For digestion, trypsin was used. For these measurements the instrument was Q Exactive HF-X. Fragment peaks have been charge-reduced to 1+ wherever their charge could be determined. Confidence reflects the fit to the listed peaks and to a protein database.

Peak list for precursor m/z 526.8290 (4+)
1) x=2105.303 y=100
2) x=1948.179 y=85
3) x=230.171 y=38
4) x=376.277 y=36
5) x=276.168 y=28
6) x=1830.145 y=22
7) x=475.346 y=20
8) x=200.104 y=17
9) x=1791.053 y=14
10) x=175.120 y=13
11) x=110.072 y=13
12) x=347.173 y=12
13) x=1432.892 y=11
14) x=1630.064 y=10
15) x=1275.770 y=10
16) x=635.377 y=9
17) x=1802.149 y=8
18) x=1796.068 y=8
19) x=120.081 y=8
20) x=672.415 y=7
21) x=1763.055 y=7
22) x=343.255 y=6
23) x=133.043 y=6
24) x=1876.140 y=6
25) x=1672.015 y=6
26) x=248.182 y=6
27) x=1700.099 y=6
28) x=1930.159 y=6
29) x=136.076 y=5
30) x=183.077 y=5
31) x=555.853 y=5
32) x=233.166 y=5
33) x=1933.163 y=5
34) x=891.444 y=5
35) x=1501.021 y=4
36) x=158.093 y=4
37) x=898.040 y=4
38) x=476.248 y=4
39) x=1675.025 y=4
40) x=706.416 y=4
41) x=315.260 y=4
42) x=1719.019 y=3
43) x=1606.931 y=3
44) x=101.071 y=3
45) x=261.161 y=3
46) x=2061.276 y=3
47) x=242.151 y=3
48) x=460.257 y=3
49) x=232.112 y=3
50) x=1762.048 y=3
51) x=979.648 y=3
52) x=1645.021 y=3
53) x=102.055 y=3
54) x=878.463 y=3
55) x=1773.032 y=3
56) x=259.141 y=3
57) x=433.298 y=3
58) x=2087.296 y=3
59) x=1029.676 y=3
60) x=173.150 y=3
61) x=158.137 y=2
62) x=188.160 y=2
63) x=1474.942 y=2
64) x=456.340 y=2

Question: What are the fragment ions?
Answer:
175.12: y1
276.17: y2
476.25: y4
1432.89: y8
1762.05: y11
343.26: b1
456.34: b2
672.42: b4
1029.68: b5
1700.10: b9
158.09: y1-17
259.14: y2-17
315.26: a1
102.06: immonium E
230.17: intact tag

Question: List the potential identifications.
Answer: [TMT6plex]-ILTDK[TMT6plex]LK[TMT6plex]EAETR (99%)